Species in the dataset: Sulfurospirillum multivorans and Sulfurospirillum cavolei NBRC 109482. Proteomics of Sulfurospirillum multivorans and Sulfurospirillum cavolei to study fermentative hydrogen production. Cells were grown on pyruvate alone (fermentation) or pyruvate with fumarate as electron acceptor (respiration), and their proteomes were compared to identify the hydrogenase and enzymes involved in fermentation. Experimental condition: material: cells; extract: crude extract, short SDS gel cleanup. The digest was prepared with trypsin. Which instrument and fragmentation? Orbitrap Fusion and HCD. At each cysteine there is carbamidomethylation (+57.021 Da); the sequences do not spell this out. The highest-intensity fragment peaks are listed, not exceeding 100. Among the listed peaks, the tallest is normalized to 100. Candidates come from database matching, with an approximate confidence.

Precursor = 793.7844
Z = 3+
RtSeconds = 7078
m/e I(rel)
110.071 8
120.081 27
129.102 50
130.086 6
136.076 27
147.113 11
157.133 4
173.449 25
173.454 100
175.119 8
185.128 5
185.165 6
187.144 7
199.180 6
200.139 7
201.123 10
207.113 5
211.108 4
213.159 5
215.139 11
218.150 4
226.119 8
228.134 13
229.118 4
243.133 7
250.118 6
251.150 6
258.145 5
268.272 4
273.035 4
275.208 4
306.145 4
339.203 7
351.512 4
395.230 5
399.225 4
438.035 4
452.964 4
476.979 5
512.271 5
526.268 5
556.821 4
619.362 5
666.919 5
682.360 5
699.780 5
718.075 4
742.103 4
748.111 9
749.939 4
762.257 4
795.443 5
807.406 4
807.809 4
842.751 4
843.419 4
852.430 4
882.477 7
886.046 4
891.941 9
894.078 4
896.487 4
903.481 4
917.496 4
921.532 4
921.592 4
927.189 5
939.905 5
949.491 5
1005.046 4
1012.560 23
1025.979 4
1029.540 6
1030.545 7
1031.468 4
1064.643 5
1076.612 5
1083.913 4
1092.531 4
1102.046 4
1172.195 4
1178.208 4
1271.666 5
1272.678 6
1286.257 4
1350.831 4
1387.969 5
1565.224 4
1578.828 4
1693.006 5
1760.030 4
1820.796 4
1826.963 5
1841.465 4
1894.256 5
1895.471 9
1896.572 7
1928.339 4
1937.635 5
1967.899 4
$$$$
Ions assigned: 147.113 y1 +K; 395.230 y3 +FT; 526.268 y4 +M; 682.360 y6 +GV; 795.443 y7 +L; 882.477 y8 +S; 1029.540 y9 +F; 1271.666 y11 +EL; 1012.560 y18^2; 1076.612 y19^2 +K; 718.075 y19^3; 228.134 b2 +IN; 619.362 b11^2; 129.102 y1-H2O; 130.086 y1-NH3; 211.108 b2-NH3; 339.203 b3-NH3; 200.139 a2; 120.081 imm(F); 1030.545 y9 13C; 1272.678 y11 13C
Candidate: INKPVSEVIKELFSLGVMFTK, 0.99
Modifications: none; Elemental formula: C111H183N25O30S; Share of listed intensity explained: 28%; Bonds covered: 11 of 20; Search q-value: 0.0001; Neutral mass: 2378.331 Da